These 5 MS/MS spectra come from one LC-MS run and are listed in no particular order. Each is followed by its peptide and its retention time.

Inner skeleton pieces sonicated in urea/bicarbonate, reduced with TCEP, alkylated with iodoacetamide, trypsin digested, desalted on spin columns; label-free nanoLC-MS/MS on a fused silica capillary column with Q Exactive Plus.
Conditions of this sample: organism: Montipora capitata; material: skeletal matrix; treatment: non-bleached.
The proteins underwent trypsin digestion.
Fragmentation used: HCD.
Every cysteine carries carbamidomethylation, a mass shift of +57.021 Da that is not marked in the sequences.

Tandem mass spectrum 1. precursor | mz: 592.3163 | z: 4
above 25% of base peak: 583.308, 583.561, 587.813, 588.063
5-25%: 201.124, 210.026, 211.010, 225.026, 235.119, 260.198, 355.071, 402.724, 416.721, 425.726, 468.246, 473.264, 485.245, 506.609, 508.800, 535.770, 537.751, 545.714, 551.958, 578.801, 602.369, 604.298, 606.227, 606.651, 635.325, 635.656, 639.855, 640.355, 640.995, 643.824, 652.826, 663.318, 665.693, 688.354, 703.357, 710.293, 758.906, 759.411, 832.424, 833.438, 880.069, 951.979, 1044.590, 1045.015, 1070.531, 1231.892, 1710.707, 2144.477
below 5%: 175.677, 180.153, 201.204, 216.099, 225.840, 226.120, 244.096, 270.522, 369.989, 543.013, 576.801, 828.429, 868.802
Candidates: {"EDKLQVHLVPHTHDDVGWLK": "very high"}
Marked peaks: 260.198 (y2) | 602.369 (y5) | 832.424 (y7) | 485.245 (y8^2) | 1070.531 (y9) | 535.770 (y9^2) | 604.298 (y10^2) | 652.826 (y11^2) | 758.906 (y13^2) | 551.958 (y14^3) | 425.726 (b7^2) | 640.995 (b17^3) | 643.824 (y11-18^2) | 468.246 (b4-18) | 235.119 (b4-17^2) | 473.264 (b8-18^2) | 1044.590 (b9-18) | 639.855 (b11-18^2) | 951.979 (b17-18^2) | 1045.015 (b18-18^2) | 587.813 (prec-18^4) | 588.063 (prec-17^4) | 640.355 (b11-18^2 iso1) | 759.411 (y13^2 iso1)
Eluted at 60.9 min

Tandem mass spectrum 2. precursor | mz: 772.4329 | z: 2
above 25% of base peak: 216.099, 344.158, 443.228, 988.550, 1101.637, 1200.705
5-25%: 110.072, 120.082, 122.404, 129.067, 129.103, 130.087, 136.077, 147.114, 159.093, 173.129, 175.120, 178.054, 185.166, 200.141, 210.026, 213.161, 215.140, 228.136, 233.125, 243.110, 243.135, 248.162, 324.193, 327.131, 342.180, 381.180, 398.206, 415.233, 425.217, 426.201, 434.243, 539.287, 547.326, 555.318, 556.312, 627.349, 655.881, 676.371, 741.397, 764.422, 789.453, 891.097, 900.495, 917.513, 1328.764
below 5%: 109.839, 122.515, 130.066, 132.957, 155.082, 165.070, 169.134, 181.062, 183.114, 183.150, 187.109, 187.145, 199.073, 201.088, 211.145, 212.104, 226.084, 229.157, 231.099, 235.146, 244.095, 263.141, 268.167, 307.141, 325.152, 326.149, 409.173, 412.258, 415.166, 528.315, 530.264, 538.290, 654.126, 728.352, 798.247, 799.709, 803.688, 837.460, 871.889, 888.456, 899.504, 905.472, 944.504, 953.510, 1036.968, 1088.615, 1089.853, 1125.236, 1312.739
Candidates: {"TNQVLAQIELWTK": "very high"}
Marked peaks: 147.114 (y1) | 248.162 (y2) | 434.243 (y3) | 547.326 (y4) | 676.371 (y5) | 789.453 (y6) | 917.513 (y7) | 988.550 (y8) | 1101.637 (y9) | 1200.705 (y10) | 1328.764 (y11) | 216.099 (b2) | 344.158 (b3) | 443.228 (b4) | 556.312 (b5) | 627.349 (b6) | 129.103 (y1-18) | 130.087 (y1-17) | 899.504 (y7-18) | 900.495 (y7-17) | 655.881 (y11-18^2) | 199.073 (b2-17) | 326.149 (b3-18) | 327.131 (b3-17) | 425.217 (b4-18) | 426.201 (b4-17) | 539.287 (b5-17) | 415.233 (a4) | 528.315 (a5) | 185.166 (internal VL-28) | 200.141 (internal QV-28) | 213.161 (internal VL) | 215.140 (internal IE-28) | 228.136 (internal QV) | 243.110 (internal NQ) | 243.135 (internal IE) | 342.180 (internal NQV) | 412.258 (internal QVLA) | 530.264 (internal ELWT) | 159.093 (immonium W)
Eluted at 89.1 min

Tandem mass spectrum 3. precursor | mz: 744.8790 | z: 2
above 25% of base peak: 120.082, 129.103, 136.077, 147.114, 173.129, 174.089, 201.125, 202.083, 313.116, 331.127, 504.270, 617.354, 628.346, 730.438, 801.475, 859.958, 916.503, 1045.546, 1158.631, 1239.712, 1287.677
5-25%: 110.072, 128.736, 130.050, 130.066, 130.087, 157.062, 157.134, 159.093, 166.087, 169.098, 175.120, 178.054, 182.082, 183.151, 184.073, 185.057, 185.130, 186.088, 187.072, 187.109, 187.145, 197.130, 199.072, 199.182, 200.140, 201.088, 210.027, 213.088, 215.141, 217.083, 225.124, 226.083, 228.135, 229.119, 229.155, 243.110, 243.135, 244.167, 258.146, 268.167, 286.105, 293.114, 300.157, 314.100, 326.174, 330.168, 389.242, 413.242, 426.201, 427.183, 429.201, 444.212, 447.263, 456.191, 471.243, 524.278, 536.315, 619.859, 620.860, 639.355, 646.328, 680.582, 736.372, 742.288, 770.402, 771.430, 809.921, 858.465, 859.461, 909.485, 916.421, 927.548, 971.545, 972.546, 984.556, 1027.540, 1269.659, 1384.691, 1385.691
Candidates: {"NSELEDALIDLEK": "very high"}
Marked peaks: 147.114 (y1) | 389.242 (y3) | 504.270 (y4) | 617.354 (y5) | 730.438 (y6) | 801.475 (y7) | 916.503 (y8) | 1045.546 (y9) | 1158.631 (y10) | 1287.677 (y11) | 202.083 (b2) | 331.127 (b3) | 444.212 (b4) | 129.103 (y1-18) | 130.087 (y1-17) | 258.146 (y2-18) | 1027.540 (y9-18) | 1269.659 (y11-18) | 184.073 (b2-18) | 185.057 (b2-17) | 313.116 (b3-18) | 314.100 (b3-17) | 426.201 (b4-18) | 427.183 (b4-17) | 742.288 (b7-17) | 174.089 (a2) | 736.372 (prec-17^2) | 157.134 (internal AL-28) | 185.130 (internal AL) | 187.072 (internal DA) | 199.072 (internal SE-18) | 201.125 (internal ID-28) | 215.141 (internal EL-28) | 217.083 (internal SE) | 225.124 (internal EL-18) | 229.119 (internal ID) | 243.135 (internal EL) | 300.157 (internal DAL) | 330.168 (internal SEL) | 413.242 (internal DALI) | 429.201 (internal LEDA)
Eluted at 86.9 min

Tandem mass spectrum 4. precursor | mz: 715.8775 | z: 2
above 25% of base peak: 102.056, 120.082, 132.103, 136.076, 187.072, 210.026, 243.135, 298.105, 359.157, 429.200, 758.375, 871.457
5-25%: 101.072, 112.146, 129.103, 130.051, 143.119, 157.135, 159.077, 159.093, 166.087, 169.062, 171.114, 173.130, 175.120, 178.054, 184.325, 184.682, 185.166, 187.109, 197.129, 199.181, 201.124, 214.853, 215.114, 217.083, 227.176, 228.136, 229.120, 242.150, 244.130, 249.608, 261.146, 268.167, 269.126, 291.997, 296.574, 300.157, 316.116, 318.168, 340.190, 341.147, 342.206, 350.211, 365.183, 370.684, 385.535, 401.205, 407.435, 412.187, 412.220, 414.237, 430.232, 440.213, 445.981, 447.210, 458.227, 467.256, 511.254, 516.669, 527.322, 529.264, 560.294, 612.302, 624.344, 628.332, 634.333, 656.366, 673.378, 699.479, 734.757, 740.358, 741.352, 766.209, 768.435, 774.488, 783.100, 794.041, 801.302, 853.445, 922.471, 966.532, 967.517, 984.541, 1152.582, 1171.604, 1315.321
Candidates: {"SGVDVATQILEGEL": "very high"}
Marked peaks: 132.103 (y1) | 261.146 (y2) | 318.168 (y3) | 447.210 (y4) | 560.294 (y5) | 673.378 (y6) | 244.130 (b3) | 359.157 (b4) | 458.227 (b5) | 529.264 (b6) | 758.375 (b8) | 871.457 (b9) | 984.541 (b10) | 243.135 (y2-18) | 300.157 (y3-18) | 429.200 (y4-18) | 341.147 (b4-18) | 440.213 (b5-18) | 511.254 (b6-18) | 612.302 (b7-18) | 740.358 (b8-18) | 741.352 (b8-17) | 853.445 (b9-18) | 966.532 (b10-18) | 967.517 (b10-17) | 430.232 (a5) | 298.105 (internal EGE-18) | 316.116 (internal EGE) | 414.237 (internal ATQI) | 101.072 (immonium Q) | 102.056 (immonium E)
Eluted at 95.3 min

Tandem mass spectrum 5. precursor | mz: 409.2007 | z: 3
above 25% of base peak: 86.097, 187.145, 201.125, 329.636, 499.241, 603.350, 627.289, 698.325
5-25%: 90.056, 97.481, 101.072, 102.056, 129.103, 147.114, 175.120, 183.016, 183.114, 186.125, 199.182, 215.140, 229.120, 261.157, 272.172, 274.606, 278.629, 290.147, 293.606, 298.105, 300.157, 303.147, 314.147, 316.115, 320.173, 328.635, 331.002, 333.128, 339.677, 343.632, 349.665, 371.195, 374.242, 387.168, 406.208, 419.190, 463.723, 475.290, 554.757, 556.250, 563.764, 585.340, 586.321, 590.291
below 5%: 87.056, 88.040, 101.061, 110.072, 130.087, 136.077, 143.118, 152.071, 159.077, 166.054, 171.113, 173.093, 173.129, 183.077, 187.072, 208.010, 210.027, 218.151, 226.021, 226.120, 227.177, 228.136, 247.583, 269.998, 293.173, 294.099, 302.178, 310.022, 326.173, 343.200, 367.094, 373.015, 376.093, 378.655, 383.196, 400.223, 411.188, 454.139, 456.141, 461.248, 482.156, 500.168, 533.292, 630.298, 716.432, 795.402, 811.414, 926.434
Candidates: {"VEADIAAHEDR": "very high"}
Marked peaks: 175.120 (y1) | 290.147 (y2) | 419.190 (y3) | 556.250 (y4) | 278.629 (y4^2) | 627.289 (y5) | 314.147 (y5^2) | 698.325 (y6) | 349.665 (y6^2) | 811.414 (y7) | 406.208 (y7^2) | 926.434 (y8) | 463.723 (y8^2) | 499.241 (y9^2) | 563.764 (y10^2) | 229.120 (b2) | 300.157 (b3) | 554.757 (y10-18^2) | 201.125 (a2) | 298.105 (internal EAD-18) | 316.115 (internal EAD) | 371.195 (internal ADIA) | 86.097 (immonium L/I) | 88.040 (immonium D) | 102.056 (immonium E) | 110.072 (immonium H)
Eluted at 37.9 min